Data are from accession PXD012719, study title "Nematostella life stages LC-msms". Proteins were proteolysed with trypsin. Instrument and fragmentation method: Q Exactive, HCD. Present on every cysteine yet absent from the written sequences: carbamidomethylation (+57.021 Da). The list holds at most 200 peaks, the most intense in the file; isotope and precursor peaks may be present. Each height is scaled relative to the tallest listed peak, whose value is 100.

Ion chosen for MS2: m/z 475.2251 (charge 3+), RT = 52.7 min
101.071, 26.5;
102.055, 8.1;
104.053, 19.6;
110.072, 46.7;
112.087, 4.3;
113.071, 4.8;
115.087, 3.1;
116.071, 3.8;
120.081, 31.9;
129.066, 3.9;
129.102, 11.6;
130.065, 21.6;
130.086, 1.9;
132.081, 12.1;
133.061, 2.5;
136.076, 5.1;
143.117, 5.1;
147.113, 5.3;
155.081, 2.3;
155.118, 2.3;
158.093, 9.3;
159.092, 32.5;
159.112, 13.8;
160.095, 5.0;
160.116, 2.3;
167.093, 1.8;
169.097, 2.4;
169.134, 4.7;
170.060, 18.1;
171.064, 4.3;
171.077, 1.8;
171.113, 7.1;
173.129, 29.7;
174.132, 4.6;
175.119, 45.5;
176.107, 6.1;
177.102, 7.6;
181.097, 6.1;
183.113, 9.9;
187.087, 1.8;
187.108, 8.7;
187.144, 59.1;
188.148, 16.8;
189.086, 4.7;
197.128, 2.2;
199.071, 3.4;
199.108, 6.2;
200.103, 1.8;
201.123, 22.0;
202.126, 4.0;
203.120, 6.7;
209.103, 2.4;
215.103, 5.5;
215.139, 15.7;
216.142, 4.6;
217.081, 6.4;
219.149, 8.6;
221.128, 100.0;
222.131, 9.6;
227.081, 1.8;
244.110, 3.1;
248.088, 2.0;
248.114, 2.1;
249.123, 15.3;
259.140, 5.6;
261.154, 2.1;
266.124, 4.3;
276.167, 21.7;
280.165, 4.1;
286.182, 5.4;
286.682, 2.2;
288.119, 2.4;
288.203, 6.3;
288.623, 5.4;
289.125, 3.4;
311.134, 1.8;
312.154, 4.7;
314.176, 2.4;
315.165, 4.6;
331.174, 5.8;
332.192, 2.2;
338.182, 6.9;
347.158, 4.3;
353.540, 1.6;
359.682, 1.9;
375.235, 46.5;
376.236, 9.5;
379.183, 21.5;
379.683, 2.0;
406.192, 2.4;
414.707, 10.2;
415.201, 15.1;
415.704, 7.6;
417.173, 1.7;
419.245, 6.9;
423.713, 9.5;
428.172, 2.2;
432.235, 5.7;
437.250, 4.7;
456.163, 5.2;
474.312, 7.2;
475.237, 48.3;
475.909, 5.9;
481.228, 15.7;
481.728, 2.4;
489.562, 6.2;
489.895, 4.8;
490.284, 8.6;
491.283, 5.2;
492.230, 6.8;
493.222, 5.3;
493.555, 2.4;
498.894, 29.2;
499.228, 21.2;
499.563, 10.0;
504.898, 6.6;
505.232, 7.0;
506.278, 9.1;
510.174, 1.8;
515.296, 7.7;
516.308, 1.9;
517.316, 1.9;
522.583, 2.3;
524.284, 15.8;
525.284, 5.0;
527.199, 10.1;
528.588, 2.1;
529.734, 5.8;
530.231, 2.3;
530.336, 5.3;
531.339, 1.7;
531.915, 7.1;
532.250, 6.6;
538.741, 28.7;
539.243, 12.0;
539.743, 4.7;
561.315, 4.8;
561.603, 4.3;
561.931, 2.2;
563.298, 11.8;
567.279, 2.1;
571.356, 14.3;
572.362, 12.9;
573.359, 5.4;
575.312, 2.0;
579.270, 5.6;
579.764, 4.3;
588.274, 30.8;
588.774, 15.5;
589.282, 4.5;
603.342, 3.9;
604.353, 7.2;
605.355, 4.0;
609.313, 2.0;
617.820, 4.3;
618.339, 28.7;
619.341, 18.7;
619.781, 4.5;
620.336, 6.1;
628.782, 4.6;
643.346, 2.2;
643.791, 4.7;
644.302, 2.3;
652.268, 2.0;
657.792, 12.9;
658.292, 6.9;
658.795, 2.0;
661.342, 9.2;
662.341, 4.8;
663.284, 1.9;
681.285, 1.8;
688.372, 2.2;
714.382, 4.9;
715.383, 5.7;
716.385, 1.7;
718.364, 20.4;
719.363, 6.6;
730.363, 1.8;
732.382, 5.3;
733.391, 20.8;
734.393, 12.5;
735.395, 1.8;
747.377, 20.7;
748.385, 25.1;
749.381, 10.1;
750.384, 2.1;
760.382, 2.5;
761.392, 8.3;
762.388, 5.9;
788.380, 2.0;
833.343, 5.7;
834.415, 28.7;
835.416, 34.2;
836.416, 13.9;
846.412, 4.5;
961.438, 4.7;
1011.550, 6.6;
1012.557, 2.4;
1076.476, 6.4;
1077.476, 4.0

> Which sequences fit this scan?
TFVDDQGHSVYR
Est. probability: 99%

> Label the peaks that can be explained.
101.071 is Q immonium, 110.072 is H immonium, 112.087 is R-NH3 immonium, 120.081 is F immonium, 136.076 is Y immonium, 158.093 is y1-NH3, 175.119 is y1, 221.128 is a2, 222.131 is a2 iso1, 249.123 is b2, 331.174 is y5 2+, 338.182 is y2, 359.682 is y6 2+, 414.707 is y7-H2O 2+, 415.201 is y7-NH3 2+, 415.704 is y7-NH3 2+ iso1, 423.713 is y7 2+, 437.250 is y3, 481.228 is y8 2+, 481.728 is y8 2+ iso1, 506.278 is y4-H2O, 524.284 is y4, 525.284 is y4 iso1, 529.734 is y9-H2O 2+, 530.231 is y9-H2O 2+ iso1, 538.741 is y9 2+, 539.243 is y9 2+ iso1, 539.743 is y9 2+ iso2, 579.270 is y10-H2O 2+, 579.764 is y10-NH3 2+, 588.274 is y10 2+, 588.774 is y10 2+ iso1, 661.342 is y5, 662.341 is y5 iso1, 718.364 is y6, 719.363 is y6 iso1, 846.412 is y7, 961.438 is y8, 1076.476 is y9, 1077.476 is y9 iso1